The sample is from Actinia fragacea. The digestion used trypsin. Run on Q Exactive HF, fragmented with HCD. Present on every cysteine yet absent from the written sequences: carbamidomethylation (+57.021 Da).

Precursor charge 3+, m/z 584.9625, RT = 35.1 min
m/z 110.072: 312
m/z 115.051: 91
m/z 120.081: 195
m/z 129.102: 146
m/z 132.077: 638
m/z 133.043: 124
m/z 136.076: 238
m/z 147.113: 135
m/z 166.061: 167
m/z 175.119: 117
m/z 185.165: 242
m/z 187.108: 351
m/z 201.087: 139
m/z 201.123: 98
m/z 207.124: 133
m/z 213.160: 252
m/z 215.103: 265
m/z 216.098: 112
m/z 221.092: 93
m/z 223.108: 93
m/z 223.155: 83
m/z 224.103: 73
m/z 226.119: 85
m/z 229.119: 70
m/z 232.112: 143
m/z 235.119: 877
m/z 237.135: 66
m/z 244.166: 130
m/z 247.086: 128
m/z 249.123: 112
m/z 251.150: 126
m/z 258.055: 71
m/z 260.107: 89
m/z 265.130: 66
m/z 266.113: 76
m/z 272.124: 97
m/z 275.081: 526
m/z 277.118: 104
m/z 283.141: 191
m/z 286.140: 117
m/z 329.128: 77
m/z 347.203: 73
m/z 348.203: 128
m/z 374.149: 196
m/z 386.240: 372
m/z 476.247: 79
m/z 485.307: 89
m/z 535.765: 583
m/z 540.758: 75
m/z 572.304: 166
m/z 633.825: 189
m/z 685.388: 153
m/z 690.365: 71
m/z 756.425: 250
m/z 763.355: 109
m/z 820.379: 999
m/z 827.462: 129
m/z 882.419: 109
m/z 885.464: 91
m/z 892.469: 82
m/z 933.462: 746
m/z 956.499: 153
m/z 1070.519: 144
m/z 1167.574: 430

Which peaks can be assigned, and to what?
110.072 is H immonium, 133.043 is C(cam) immonium, 175.119 is y1, 216.098 is int(GSA), 247.086 is a2, 258.055 is b2-17, 275.081 is b2, 347.203 is y3, 348.203 is int(PHI), 374.149 is b3, 476.247 is y4, 535.765 is y10(2+), 633.825 is y12(2+), 690.365 is y13(2+), 763.355 is y7, 820.379 is y8, 933.462 is y9, 1070.519 is y10, 1167.574 is y11

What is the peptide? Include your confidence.
NCVIVPHIGSAEEATR (prob. 99%)

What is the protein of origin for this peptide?
Glyoxylate reductase/hydroxypyruvate reductase (LOC116287637, A0A6P8H3Z9, Actinia tenebrosa), residues 282 to 297.

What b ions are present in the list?
b2 and b3.